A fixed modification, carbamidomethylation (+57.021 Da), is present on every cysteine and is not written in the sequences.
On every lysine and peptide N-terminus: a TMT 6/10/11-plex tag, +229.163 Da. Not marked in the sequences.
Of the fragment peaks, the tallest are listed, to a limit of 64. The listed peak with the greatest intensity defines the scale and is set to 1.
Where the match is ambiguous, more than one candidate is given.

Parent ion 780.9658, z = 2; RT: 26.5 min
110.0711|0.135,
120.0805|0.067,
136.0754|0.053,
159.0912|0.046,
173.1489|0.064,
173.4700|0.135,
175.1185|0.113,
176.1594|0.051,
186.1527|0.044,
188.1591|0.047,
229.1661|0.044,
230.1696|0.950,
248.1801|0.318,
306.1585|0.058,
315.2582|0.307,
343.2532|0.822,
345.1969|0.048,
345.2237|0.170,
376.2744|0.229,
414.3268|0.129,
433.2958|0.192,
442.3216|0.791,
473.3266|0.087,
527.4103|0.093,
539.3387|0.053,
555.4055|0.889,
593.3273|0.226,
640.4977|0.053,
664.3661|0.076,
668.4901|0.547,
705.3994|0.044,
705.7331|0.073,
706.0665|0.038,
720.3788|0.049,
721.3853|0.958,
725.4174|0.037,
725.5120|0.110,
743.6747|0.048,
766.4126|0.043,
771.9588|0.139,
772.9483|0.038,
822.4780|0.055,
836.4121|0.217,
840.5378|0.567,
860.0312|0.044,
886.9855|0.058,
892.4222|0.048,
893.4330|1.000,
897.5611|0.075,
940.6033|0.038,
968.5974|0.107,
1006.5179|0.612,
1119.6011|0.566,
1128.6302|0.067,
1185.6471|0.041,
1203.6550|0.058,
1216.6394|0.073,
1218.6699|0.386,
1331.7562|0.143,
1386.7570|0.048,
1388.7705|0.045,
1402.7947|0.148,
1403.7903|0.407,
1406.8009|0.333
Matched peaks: 893.4330 [y7]; 721.3853 [y5]; 230.1696 [intact tag]; 555.4055 [b3]; 343.2532 [b1]; 442.3216 [b2]; 1006.5179 [y8]; 840.5378 [b6]; 1119.6011 [y9]; 668.4901 [b4]; 1218.6699 [y10]; 315.2582 [a1]; 376.2744 [y1]; 593.3273 [y3]; 836.4121 [y6]; 433.2958 [y2]; 771.9588 [prec-H2O++]; 414.3268 [a2]; 725.5120 [b5]; 968.5974 [b8]; 527.4103 [a3]; 664.3661 [y4]; 897.5611 [b7]; 1128.6302 [b9]; 640.4977 [a4]; 1185.6471 [b10]; 940.6033 [a8]
Match: LVLLGDGACGK
Confidence in the match: 80%
Also possible: LVIIGDGACGK, 10%

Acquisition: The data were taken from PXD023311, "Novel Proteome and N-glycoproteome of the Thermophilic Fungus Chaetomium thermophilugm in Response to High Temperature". Taxon: Thermochaetoides thermophila. Recorded for this sample: strain: CGMCC 3.17990; material: mycelium; medium: CCM medium; time: 3 days growth; temperature: 30, 50 and 55 °C mixed in one TMT set; fraction: 17. The protein sample was treated with trypsin for digestion. Note that the data were acquired on Q Exactive Plus with HCD fragmentation.